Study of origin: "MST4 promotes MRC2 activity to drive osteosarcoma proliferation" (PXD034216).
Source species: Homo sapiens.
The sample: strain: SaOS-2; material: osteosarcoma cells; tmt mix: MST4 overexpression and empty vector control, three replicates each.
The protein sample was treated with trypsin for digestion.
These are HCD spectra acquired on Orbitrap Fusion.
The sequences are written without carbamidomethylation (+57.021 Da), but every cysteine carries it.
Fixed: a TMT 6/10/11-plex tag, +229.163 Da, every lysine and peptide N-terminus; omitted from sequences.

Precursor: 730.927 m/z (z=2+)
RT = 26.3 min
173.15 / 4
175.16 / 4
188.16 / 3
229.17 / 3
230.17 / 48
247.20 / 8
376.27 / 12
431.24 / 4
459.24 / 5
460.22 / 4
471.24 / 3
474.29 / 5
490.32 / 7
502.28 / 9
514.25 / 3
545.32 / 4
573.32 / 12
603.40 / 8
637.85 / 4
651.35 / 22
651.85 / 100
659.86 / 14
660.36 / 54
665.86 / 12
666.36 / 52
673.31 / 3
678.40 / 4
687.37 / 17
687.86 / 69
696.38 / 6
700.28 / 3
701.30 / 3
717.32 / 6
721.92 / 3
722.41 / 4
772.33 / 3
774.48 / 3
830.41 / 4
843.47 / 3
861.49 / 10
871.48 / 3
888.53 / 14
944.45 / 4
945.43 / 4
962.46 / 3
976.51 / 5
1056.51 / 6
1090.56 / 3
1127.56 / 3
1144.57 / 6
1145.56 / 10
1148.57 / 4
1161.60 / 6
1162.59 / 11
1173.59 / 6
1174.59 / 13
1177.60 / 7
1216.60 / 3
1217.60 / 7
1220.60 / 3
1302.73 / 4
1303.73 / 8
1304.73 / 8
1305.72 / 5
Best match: SNAAPLSNTK (0.90)
Modifications: only the fixed ones
Elemental formula: C57[13C]8H111N15[15N]2O20
Calculated mass: 1459.8400 Da
Matched intensity: 17%
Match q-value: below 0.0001
Protein match: PHD finger protein 3 (PHF3, Q92576)
Protein's organism: Homo sapiens
Observed mass: 1459.839 Da
Residues the ladder does not order: S1-N2, P5-L6, S7-T9
What each peak is: y1 (376.27), y4 (678.40), y6 (888.53), b2 (431.24), b3 (502.28), b4 (573.32), a3 (474.29), a4 (545.32), p-H2O^2 (721.92), p-NH3^2 (722.41), intact tag (230.17)